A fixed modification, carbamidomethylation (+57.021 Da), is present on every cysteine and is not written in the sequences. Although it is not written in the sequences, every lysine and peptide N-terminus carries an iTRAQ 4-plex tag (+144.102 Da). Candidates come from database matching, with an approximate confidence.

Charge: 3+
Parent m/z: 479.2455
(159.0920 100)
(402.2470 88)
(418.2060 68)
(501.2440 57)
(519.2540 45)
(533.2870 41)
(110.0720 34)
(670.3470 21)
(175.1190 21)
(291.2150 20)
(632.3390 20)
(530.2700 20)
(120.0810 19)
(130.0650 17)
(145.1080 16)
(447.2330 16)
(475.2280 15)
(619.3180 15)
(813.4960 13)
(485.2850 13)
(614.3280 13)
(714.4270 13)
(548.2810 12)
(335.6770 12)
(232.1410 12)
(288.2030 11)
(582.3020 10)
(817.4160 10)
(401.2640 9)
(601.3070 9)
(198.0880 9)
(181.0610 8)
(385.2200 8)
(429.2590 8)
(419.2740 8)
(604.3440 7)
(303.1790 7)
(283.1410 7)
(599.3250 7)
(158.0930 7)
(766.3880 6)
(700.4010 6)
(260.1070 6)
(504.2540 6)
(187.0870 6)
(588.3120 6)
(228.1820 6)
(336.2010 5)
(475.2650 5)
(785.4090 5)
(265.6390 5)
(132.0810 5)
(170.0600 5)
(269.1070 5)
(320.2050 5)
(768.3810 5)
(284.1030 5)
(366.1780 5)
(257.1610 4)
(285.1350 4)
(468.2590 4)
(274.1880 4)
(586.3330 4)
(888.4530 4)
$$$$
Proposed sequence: SSQTAFHMQVR
Confidence: 99%
Alternatives: none
Theoretical neutral mass: 1434.7160 Da
Matched intensity: 39%
Backbone bonds with an ion: 9 of 10
Protein: Fascin-3 (Fscn3, Q9QXW4)
Position in protein: 210-220
Protein's organism: Mus musculus
Measured neutral mass: 1434.715 Da
Order not shown by the fragments: S2-Q3
Peak labels: 402.2470 (y3) | 533.2870 (y4) | 110.0720 (imm H) | 670.3470 (y5) | 175.1190 (y1) | 530.2700 (b4-H2O) | 120.0810 (imm F) | 145.1080 (intact tag) | 447.2330 (b3) | 619.3180 (b5) | 548.2810 (b4) | 335.6770 (y5++) | 232.1410 (b1) | 817.4160 (y6) | 601.3070 (b5-H2O) | 385.2200 (y3-NH3) | 158.0930 (y1-NH3) | 766.3880 (b6) | 257.1610 (y2-NH3) | 274.1880 (y2) | 888.4530 (y7)

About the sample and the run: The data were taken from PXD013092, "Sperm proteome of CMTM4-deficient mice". Species sampled: Mus musculus. Recorded for this sample: material: sperm; itraq mix: Cmtm4 knockout and wild type. Digested with trypsin. Analysis was carried out on Q Exactive.